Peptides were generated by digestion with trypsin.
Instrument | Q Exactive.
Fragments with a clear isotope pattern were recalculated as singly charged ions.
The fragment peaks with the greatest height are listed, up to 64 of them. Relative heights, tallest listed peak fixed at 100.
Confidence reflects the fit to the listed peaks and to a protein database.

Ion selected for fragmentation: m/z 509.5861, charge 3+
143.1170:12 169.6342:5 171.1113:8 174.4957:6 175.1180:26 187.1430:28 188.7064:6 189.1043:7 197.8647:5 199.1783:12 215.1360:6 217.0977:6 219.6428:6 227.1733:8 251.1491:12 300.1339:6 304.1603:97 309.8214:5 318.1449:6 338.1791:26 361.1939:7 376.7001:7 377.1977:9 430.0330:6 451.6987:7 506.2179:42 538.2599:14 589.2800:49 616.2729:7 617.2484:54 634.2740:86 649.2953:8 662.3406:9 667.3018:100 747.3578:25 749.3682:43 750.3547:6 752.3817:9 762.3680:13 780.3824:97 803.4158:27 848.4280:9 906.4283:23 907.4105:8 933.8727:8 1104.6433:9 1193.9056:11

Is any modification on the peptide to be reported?
Negative.

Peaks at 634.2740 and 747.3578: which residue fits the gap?
A difference of 113.0838 is observed; it matches leucine or isoleucine (L/I), residue mass 113.0841.

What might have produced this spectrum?
SLHEAELLQSDER
Chance of being right: 0.99

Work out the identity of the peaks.
y1 = 175.1180 | int. LL-CO = 199.1783 | int. LL = 227.1733 | int. LH = 251.1491 | y2 = 304.1603 | b3 = 338.1791 | y4 = 506.2179 | b5 = 538.2599 | y5-NH3 = 617.2484 | y5 = 634.2740 | b6-H2O = 649.2953 | b6 = 667.3018 | y6 = 747.3578 | b7-H2O = 762.3680 | b7 = 780.3824

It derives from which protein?
Centrosomal protein of 131 kDa (CEP131, Q9UPN4), residues 731 to 743.

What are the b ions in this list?
b3, b5, b6 and b7.